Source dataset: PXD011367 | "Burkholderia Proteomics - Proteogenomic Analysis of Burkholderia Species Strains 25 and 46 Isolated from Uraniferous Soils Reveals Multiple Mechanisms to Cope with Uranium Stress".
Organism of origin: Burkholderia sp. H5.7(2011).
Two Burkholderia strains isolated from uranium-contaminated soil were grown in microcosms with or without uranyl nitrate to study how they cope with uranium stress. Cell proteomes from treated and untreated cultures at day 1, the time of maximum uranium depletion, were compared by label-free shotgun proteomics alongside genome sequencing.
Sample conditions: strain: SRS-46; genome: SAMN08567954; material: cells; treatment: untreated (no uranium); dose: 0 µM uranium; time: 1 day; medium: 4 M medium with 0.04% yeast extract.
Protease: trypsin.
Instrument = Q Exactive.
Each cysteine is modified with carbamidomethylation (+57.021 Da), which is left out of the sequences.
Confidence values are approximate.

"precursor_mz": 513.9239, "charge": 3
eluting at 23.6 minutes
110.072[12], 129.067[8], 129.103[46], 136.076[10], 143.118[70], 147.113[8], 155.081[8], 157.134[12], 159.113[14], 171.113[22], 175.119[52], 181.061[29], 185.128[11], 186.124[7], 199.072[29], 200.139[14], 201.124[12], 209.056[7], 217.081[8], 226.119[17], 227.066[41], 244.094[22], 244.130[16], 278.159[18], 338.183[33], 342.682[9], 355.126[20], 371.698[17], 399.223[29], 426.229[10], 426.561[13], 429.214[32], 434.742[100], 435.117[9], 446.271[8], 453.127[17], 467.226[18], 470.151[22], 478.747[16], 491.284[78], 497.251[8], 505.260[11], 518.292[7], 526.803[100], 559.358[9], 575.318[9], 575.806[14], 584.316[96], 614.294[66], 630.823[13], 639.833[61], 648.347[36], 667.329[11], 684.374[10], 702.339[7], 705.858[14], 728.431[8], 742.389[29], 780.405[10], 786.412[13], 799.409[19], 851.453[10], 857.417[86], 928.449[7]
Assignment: DEQDALALESHRR, probable; else EDQDALALESHRR, outside chance
Two adjacent residues could be the other way round.
PTMs: none | Monoisotopic mass: 1538.7437 Da | Precursor mass error: +4.0 ppm | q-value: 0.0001 | Precursor neutral mass: 1538.750 Da
Ion assignments for the leading candidate: 110.072 [immonium H]; 157.134 [int AL-CO]; 175.119 [y1]; 185.128 [int AL]; 217.081 [a2]; 227.066 [b2-H2O]; 244.094 [int QD]; 278.159 [y4^2]; 342.682 [y5^2]; 355.126 [b3-H2O]; 399.223 [y6^2]; 426.229 [y7-NH3^2]; 434.742 [y7^2]; 467.226 [int LESH]; 470.151 [b4-H2O]; 491.284 [y8^2]; 518.292 [y9-NH3^2]; 526.803 [y9^2]; 575.806 [y10-NH3^2]; 584.316 [y10^2]; 639.833 [y11-NH3^2]; 648.347 [y11^2]; 667.329 [y5-NH3]; 780.405 [y6-NH3]; 851.453 [y7-NH3]